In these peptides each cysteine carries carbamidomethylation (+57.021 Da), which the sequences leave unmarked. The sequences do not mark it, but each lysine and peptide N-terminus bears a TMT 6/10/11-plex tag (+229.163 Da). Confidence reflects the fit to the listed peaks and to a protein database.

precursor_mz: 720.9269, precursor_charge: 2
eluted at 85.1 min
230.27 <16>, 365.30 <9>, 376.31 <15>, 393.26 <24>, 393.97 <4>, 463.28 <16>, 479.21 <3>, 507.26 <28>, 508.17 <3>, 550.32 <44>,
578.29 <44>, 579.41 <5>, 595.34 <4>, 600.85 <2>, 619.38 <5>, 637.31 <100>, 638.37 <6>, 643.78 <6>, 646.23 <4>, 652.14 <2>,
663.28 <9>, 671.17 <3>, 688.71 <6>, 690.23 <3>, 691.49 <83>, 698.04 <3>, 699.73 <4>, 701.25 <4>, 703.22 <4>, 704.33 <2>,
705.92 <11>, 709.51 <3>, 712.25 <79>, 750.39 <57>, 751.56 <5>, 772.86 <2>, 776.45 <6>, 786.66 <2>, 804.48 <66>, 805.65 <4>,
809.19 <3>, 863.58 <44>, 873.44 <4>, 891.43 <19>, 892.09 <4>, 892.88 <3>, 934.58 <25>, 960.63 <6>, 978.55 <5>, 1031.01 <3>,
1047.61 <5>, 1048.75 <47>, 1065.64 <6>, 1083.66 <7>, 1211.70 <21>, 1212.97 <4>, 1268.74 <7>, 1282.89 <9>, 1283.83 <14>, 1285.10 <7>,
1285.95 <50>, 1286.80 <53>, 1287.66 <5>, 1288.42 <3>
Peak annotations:
y4: 637.31
b4: 691.49
precursor-H2O²⁺: 712.25
b5: 804.48
y5: 750.39
y8: 1048.75
y6: 863.58
y3 or a3: 550.32
b3: 578.29
b2: 507.26
y7: 934.58
b1: 393.26
b6: 891.43
y2: 463.28
y1: 376.31
a1: 365.30
b8: 1065.64
a5: 776.45
y4 iso1: 638.37
b7-H2O: 960.63
b7: 978.55
y4-H2O: 619.38
y5 iso1: 751.56
b3 iso1: 579.41
b8-H2O: 1047.61
b6-H2O: 873.44
b5 iso1: 805.65
a2: 479.21
b2 iso1: 508.17
Peptide call: YNALISSSK
Conf.: 99%
PTMs: only the fixed ones; Calculated monoisotopic mass: 1439.8390 Da; Error: +0.2 ppm; Share of listed intensity explained: 72%; Backbone bonds with an ion: 8 of 8; From protein: U3 small nucleolar RNA-associated protein 12 (PAPYR_6107, A0ABQ8UIC0); Protein positions: 174-182; Organism: Paratrimastix pyriformis; Observed mass: 1439.839 Da; Residues the ladder does not order: none

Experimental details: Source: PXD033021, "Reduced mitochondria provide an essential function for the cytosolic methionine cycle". Sample from Paratrimastix pyriformis. Conditions of this sample: material: cells; tmt channels: differential centrifugation subcellular fractions (LOPIT). Digestion of the proteins employed trypsin. Which instrument and fragmentation? Orbitrap Fusion and CID. MS2 resolution: low (0.5 m/z tolerance).